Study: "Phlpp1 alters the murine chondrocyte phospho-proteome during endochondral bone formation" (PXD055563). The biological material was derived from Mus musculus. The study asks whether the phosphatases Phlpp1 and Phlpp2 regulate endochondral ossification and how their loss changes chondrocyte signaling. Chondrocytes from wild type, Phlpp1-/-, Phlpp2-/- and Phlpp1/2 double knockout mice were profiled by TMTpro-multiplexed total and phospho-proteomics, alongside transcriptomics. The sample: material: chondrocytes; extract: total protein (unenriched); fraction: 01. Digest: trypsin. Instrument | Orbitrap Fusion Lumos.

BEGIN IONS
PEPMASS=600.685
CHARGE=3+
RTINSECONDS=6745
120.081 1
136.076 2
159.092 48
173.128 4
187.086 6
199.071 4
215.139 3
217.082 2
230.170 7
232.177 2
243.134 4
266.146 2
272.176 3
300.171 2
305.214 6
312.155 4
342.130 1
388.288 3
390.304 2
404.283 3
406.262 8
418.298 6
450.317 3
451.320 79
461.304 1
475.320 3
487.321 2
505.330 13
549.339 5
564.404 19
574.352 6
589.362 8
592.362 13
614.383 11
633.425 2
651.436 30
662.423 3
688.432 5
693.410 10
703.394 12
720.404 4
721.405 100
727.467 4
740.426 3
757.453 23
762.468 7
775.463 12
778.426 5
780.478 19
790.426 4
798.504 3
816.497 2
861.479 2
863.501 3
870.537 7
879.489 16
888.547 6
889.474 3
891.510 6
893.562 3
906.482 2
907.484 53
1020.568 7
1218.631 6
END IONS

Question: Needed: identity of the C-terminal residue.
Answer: K, lysine.

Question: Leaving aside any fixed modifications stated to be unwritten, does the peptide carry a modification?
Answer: Yes - a TMTpro tag on the N-terminus and a TMTpro tag on K10.

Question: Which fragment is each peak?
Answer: 451.32 (y1), 564.40 (y2), 651.44 (y3), 780.48 (y4), 893.56 (y5), 406.26 (b1), 505.33 (b2), 592.36 (b3), 721.41 (b4), 907.48 (b5), 1020.57 (b6), 633.43 (y3-H2O), 762.47 (y4-H2O), 487.32 (b2-H2O), 574.35 (b3-H2O), 703.39 (b4-H2O), 889.47 (b5-H2O), 1218.63 (b8-H2O), 693.41 (a4), 879.49 (a5), 199.07 (internal-SE-H2O), 215.14 (internal-LE-CO), 217.08 (internal-SE), 243.13 (internal-LE), 272.18 (internal-WL-CO), 300.17 (internal-WL), 159.09 (W immonium), 305.21 (whole tag)

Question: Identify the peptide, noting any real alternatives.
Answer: (tmtpro)-TVSEWLESIK(tmtpro)
Reliability: 0.99
Next best: none found
Probable co-eluting peptide: (tmtpro)-VANVSLLALYK(tmtpro), charge 3, m/z 600.38; its peaks: 475.32 (b2), 589.36 (b3), 614.38 (y2), 688.43 (b4), 727.47 (y3), 775.46 (b5), 798.50 (y4), 888.55 (b6)